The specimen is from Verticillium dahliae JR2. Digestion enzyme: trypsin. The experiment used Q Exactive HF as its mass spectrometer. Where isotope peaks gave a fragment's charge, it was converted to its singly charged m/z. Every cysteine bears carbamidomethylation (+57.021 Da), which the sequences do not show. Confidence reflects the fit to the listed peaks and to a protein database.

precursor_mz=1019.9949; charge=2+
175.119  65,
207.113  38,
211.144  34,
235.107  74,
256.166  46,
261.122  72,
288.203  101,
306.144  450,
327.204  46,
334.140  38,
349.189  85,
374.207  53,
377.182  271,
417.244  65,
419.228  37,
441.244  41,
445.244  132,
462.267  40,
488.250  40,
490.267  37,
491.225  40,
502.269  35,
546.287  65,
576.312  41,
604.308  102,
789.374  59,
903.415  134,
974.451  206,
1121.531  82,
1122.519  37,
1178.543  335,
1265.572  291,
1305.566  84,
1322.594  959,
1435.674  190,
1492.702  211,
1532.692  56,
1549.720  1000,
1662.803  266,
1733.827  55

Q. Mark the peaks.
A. 175.119 [y1], 288.203 [y2], 417.244 [y3], 546.287 [y4], 789.374 [y6], 903.415 [y7], 974.451 [y8], 1121.531 [y9], 1178.543 [y10], 1265.572 [y11], 1322.594 [y12], 1435.674 [y13], 1492.702 [y14], 1549.720 [y15], 1662.803 [y16], 1733.827 [y17], 306.144 [b3], 377.182 [b4], 490.267 [b5], 604.308 [b7], 1305.566 [y12-NH3], 1532.692 [y15-NH3], 349.189 [a4], 462.267 [a5], 576.312 [a7], 207.113 [internal AY-CO], 235.107 [internal AY], 419.228 [internal AYAL]

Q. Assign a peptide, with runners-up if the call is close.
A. AAYALGGLGSGFANNEEELR (confident, 99%)

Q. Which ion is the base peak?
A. Assignment for m/z 1549.720: y15, i.e. the last 15 residues (GGLGSGFANNEEELR), charge 1+.

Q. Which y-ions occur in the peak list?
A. y1, y2, y3, y4, y6, y7, y8, y9, y10, y11, y12, y13, y14, y15, y16 and y17.